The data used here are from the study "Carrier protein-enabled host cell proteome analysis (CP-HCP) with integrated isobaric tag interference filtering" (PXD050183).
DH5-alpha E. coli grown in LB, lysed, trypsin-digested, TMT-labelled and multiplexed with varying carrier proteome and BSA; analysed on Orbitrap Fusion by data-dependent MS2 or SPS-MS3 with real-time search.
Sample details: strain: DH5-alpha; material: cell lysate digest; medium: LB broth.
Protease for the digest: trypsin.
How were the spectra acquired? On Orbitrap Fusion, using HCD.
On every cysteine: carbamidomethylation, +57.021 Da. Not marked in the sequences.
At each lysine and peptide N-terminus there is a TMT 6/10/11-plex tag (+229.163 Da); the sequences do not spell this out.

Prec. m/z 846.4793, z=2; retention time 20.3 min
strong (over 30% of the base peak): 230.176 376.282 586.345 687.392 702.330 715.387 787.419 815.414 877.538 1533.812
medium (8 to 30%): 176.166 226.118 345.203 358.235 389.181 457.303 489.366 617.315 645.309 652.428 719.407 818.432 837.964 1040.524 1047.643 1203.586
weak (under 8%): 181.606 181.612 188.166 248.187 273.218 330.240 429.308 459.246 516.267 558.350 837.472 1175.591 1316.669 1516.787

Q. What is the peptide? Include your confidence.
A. DNGEGLPQYIK - confident, 99%

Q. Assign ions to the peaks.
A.
| m/z | ion |
|---|---|
| 376.282 | y(1)+ +K |
| 489.366 | y(2)+ +I |
| 652.428 | y(3)+ +Y |
| 877.538 | y(5)+ +PQ |
| 1047.643 | y(7)+ +GL |
| 345.203 | b(1)+ +D |
| 459.246 | b(2)+ +N |
| 516.267 | b(3)+ +G |
| 645.309 | b(4)+ +E |
| 702.330 | b(5)+ +G |
| 815.414 | b(6)+ +L |
| 1040.524 | b(8)+ +PQ |
| 1203.586 | b(9)+ +Y |
| 1316.669 | b(10)+ +I |
| 617.315 | a(4)+ |
| 787.419 | a(6)+ |
| 1175.591 | a(9)+ |
| 837.472 | precursor-H2O++ |
| 837.964 | precursor-NH3++ |
| 226.118 | internal-PQ |

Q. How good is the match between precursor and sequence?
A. The computed m/z is 846.4721; the error is therefore +8.5 ppm.

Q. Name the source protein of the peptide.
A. Fumarate hydratase class I, aerobic (fumA, Q8X4P8), residues 405 to 415.

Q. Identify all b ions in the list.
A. b1, b2, b3, b4, b5, b6, b8, b9 and b10.

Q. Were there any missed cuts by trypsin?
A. None present.